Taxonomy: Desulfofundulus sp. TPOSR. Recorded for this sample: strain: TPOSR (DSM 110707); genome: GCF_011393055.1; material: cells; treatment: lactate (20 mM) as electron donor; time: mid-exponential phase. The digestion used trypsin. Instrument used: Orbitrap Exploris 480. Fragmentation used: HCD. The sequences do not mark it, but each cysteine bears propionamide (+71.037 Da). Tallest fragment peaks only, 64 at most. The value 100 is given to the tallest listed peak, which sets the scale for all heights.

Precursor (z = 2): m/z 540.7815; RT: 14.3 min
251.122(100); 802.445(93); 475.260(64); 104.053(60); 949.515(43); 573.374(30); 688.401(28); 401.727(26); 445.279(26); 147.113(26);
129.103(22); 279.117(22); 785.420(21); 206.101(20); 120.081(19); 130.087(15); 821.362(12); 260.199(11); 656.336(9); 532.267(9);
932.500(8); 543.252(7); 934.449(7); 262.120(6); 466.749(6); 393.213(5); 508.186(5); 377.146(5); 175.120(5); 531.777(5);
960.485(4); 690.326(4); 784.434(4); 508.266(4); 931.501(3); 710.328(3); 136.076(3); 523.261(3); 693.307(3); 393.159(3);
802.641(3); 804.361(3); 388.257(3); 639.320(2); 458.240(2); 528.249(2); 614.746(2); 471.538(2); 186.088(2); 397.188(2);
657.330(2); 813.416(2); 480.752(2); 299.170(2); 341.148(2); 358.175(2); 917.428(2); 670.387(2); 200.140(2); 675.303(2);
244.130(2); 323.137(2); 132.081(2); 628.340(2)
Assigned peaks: 147.113 y1 +K, 260.199 y2 +L, 388.257 y3 +Q, 445.279 y4 +G, 573.374 y5 +K, 688.401 y6 +D, 802.445 y7 +N, 401.727 y7 2+, 949.515 y8 +F, 475.260 y8 2+, 279.117 b2 +MF, 393.159 b3 +N, 508.186 b4 +D, 693.307 b6 +KG, 821.362 b7 +Q, 934.449 b8 +L, 129.103 y1-H2O, 130.087 y1-NH3, 670.387 y6-H2O, 784.434 y7-H2O, 785.420 y7-NH3, 393.213 y7-NH3 2+, 931.501 y8-H2O, 466.749 y8-NH3 2+, 917.428 b8-NH3, 251.122 a2, 531.777 precursor-H2O 2+, 532.267 precursor-NH3 2+, 186.088 internal GQ, 244.130 internal DK, 262.120 internal FN, 299.170 internal GQL, 358.175 internal NDK, 377.146 internal FND, 104.053 Imm-M, 120.081 Imm-F
Interpretation: MFNDKGQLK
Assignment confidence: 99%
PTMs: none
Calculated mass: 1079.5434 Da
Cleavages seen: 8 of 8